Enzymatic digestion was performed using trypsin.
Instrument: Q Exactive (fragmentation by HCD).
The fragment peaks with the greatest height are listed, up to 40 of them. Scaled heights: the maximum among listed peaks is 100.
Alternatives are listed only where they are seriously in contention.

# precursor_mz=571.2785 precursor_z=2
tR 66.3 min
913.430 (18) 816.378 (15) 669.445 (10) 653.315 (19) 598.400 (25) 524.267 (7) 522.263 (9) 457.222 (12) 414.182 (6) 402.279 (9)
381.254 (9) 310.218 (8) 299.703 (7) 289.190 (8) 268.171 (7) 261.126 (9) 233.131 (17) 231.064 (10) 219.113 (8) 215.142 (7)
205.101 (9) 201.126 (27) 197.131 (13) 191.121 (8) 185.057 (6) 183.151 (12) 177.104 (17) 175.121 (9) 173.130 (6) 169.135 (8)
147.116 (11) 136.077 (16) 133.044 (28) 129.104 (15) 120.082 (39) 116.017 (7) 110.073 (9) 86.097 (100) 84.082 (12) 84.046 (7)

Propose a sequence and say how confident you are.
DIPYMFEAR
Estimated confidence: confident
Other contenders: none

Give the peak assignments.
- imm(E-H2O), 84.05
- imm(L/I), 86.10
- imm(F), 120.08
- imm(Y), 136.08
- y1, 175.12
- a2, 201.13
- int PY-CO, 233.13
- int PY, 261.13
- y7++, 457.22
- y5, 653.32
- y6, 816.38
- y7, 913.43

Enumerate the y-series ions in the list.
y1, y5, y6 and y7.

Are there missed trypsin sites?
No.

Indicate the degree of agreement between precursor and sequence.
m/z calculated: 571.2710. Resulting error: +13.2 ppm.

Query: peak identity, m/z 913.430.
Ion y7 is the peak at m/z 913.430: the last 7 residues (PYMFEAR), charge 1+.